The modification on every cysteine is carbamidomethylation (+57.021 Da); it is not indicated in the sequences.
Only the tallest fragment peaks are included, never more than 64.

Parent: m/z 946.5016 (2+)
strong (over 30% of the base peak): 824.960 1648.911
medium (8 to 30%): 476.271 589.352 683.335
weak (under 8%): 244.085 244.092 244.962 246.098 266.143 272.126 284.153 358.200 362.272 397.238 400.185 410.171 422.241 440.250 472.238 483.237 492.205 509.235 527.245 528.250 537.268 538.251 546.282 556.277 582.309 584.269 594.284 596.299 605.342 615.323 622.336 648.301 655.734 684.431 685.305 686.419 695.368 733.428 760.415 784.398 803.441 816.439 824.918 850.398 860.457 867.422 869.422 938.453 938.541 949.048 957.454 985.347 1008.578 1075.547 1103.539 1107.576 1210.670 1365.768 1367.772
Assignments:
  476.271 y4
  589.352 y5 +L
  605.342 y11++
  1365.768 y13 +GV
  1648.911 y16 +PSV
  824.960 y16++
  244.092 b2 +DQ
  527.245 b5 +PSV
  584.269 b6 +G
  683.335 b7 +V
  1103.539 b11
  684.431 y6-H2O
  816.439 y16-NH3++
  410.171 b4-H2O
  509.235 b5-H2O
  867.422 b9-H2O
  938.453 b10-H2O
  1075.547 a11
  440.250 internal-PSVGV
Proposed sequence: DQPSVGVTTAFSILDTLK (confidence 90%)
PTMs: none
Theoretical neutral mass: 1890.9939 Da
Matched intensity: 64%
Bond coverage: 7 of 17
Organism: Saccharomyces cerevisiae

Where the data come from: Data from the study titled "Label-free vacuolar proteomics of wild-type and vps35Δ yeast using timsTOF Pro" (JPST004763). Sampled organism(s): Saccharomyces cerevisiae. Isolated vacuoles digested with the iST kit; label-free DDA-PASEF on a timsTOF Pro; searched against UniProt yeast with PEAKS Studio X at 1% FDR. Sample details: strain: BY4741; material: isolated vacuoles; genotype: vps35 deletion; time: stationary phase. Protease: trypsin. The measurements were made on timsTOF Pro.